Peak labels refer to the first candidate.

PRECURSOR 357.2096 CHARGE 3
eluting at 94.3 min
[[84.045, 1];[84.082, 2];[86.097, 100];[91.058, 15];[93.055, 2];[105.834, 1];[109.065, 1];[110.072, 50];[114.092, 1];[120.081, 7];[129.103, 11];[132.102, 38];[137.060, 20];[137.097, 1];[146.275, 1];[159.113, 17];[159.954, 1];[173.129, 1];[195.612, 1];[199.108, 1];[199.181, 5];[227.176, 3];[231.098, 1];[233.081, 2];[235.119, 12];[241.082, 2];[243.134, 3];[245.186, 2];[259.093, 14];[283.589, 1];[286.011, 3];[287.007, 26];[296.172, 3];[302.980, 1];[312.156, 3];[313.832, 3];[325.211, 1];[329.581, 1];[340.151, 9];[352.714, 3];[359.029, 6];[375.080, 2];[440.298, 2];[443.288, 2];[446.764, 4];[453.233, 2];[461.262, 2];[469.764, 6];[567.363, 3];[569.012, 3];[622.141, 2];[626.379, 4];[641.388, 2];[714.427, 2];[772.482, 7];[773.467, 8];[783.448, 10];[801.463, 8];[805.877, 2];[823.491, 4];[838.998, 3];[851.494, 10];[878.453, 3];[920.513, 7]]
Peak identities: y1 (132.102) | b2 (235.119) | b5^2 (296.172) | b6^2 (352.714) | b7 (851.494) | b8^2 (469.764) | y1-18 (114.092) | b8-18 (920.513) | a7 (823.491) | PSLRL internal (567.363) | PSLRLF internal (714.427) | imm L/I (86.097) | imm H (110.072) | imm F (120.081)
Candidate peptides:
1) HPSLRLFSL [high]
Error: -1.0 ppm
Bonds covered: 5 of 8
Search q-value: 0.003
From protein: CREB-regulated transcription coactivator 3 (CRTC3, Q6UUV7)
Location: 361-369
Organism: Homo sapiens

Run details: Material from Homo sapiens was analysed. No protease step here; the peptides were measured undigested. Acquired on Q Exactive HF.